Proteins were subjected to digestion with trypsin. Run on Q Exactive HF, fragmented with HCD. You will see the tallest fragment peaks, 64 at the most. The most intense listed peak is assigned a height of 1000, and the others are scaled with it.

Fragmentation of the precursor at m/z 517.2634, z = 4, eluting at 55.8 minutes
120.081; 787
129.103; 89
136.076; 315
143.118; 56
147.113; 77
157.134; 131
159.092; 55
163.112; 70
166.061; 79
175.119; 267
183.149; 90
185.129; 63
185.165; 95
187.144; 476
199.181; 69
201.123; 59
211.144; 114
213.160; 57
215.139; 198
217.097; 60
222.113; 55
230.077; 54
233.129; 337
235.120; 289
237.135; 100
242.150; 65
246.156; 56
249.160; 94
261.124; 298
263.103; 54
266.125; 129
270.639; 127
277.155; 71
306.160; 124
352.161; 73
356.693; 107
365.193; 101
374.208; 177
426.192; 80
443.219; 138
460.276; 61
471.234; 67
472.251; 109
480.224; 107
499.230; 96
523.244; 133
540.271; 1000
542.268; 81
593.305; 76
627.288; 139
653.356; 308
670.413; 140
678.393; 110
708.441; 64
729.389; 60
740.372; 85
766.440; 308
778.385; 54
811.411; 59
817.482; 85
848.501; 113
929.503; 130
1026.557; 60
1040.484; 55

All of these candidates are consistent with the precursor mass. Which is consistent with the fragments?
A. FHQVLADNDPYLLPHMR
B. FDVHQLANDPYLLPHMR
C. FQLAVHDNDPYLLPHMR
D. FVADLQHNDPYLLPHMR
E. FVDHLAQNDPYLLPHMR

Option B.

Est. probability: 99%
Labelled peaks:
y4: 540.27
immonium F: 120.08
int(PY-CO): 233.13
immonium Y: 136.08
y6: 766.44
y5: 653.36
int(PY): 261.12
int(PH): 235.12
y1: 175.12
int(PYL): 374.21
b5: 627.29
y3: 443.22
y4-NH3: 523.24
int(LA-CO): 157.13
y7: 929.50
int(HQ): 266.13
y4 2+: 270.64
y2: 306.16
int(LP): 211.14
int(DVHQ): 480.22
int(VHQ): 365.19
int(VH): 237.14
b4: 499.23
int(YL-CO): 249.16
int(LP-CO): 183.15
b6: 740.37
y3-NH3: 426.19
int(DVH): 352.16
int(YL): 277.16
a4: 471.23
int(QL): 242.15
int(LA): 185.13
y8: 1026.56
b7: 811.41
b9: 1040.48
y3 2+: 222.11
int(ND): 230.08
b2: 263.10